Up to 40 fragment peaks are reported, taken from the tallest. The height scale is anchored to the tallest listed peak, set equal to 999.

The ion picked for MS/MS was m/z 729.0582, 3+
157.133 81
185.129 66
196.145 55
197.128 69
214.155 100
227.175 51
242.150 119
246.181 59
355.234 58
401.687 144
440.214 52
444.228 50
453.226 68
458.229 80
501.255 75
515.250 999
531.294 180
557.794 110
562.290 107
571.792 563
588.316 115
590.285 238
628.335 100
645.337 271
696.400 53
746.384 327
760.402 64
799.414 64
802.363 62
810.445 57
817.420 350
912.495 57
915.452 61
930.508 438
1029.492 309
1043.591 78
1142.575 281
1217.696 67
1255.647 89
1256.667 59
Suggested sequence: ALMHHPDINLILATGGPGMVK
Match confidence: secure, 99%
Modifications: none; Calculated mass: 2184.1548 Da; Bonds covered: 14 of 20; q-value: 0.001; Measured neutral mass: 2184.153 Da; Cleavage: one end was not made by the enzyme
Marked peaks: 157.133 [a2]; 185.129 [b2]; 227.175 [int(LI)]; 246.181 [y2]; 401.687 [b7^2+]; 440.214 [int(PDIN)]; 453.226 [b4]; 458.229 [b8^2+]; 515.250 [b9^2+]; 531.294 [y5]; 562.290 [a5]; 571.792 [b10^2+]; 588.316 [y6]; 590.285 [b5]; 628.335 [b11^2+]; 645.337 [y7]; 746.384 [y8]; 802.363 [b7]; 817.420 [y9]; 912.495 [y10-H2O]; 915.452 [b8]; 930.508 [y10]; 1029.492 [b9]; 1043.591 [y11]; 1142.575 [b10]; 1255.647 [b11]

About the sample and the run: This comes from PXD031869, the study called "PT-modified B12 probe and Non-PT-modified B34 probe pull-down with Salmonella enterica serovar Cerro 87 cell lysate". The sample was taken from Salmonella enterica subsp. enterica serovar Cerro. Digestion of the proteins employed trypsin. Measured on Q Exactive.